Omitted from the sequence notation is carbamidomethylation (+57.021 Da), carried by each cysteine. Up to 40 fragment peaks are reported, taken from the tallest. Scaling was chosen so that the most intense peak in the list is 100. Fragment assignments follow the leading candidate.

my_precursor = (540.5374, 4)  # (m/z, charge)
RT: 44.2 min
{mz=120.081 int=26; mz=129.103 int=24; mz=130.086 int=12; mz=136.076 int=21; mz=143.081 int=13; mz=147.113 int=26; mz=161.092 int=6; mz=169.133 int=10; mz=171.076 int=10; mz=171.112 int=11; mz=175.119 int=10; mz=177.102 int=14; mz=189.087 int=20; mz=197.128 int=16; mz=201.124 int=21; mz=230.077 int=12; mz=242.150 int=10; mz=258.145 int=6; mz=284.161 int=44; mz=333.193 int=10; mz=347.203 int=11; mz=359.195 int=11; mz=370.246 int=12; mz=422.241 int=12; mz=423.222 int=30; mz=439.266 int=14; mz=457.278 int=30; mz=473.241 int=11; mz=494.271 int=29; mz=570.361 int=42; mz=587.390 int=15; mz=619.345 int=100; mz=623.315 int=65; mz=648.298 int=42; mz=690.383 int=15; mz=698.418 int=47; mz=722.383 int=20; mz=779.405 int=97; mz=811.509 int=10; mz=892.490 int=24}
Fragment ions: 147.11 -> y_1, 423.22 -> y_3, 619.35 -> y_5, 690.38 -> y_6, 370.25 -> b_3, 457.28 -> b_4, 570.36 -> b_5, 698.42 -> b_6, 811.51 -> b_7, 129.10 -> y_1-H2O, 130.09 -> y_1-NH3, 258.15 -> y_2-H2O, 120.08 -> b_2-H2O 2+, 439.27 -> b_4-H2O, 473.24 -> PVFE internal
Proposed peptides: {"KQLSIQISDINDNAPVFEK": "secure, 99%"}
Precursor error: -3.0 ppm
Share of listed intensity explained: 42%
Cleavages seen: 9 of 18
Source protein: Protocadherin-12 (PCDH12, Q9NPG4)
Residues: 444-462
Order taken from the database: K1-L3, S8-N13, P15-V16, F17-E18

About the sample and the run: The sample material stems from Homo sapiens. The protease used was trypsin. Which fragmentation method? HCD.